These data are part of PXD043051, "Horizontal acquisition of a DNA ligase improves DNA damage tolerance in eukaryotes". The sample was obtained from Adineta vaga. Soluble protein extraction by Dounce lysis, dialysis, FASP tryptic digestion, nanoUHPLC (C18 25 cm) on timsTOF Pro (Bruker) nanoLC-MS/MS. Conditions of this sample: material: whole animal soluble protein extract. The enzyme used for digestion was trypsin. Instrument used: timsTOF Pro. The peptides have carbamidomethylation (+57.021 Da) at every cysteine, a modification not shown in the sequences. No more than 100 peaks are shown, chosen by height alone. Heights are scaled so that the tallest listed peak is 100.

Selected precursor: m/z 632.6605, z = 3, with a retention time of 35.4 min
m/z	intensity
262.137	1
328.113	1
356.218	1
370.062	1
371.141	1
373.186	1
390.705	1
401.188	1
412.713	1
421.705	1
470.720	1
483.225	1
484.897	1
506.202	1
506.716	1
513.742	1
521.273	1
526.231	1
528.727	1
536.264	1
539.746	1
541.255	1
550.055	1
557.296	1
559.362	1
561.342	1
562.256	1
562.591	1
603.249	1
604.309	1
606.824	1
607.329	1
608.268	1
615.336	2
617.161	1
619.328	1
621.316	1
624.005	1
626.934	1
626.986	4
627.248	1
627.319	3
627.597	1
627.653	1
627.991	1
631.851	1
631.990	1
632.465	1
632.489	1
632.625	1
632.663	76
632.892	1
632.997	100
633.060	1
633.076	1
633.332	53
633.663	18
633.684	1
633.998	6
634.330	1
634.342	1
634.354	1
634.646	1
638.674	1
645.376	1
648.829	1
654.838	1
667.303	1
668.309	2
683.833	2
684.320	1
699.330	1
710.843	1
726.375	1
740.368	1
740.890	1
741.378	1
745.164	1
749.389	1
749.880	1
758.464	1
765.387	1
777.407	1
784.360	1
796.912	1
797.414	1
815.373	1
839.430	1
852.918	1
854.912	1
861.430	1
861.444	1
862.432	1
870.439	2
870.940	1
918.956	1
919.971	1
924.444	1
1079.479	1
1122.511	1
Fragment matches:
* 749.389 = y13++
* 870.439 = y15++ +NQ
* 668.309 = b6
* 412.713 = b7++ +R
* 683.833 = b12++
* 740.368 = b13++ +I
* 796.912 = b14++ +L
* 861.430 = b15++ +E
* 536.264 = b5-NH3
* 526.231 = b9-NH3++
* 1122.511 = b10-NH3
* 852.918 = b15-NH3++
* 626.986 = prec-NH3+++
* 632.663 = prec+++
* 356.218 = ILE internal
* 627.319 = prec-NH3+++ M+1
* 627.653 = prec-NH3+++ M+2
* 627.991 = prec-NH3+++ M+3
* 632.997 = prec+++ M+1
* 633.332 = prec+++ M+2
* 633.663 = prec+++ M+3
* 797.414 = b14++ M+1
* 870.940 = y15++ M+1
Ranked matches:
* RNQPGDRDEALNILER: 99%
Error: -0.7 ppm; Explained intensity: 81%; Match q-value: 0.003; Neutral mass: 1894.960 Da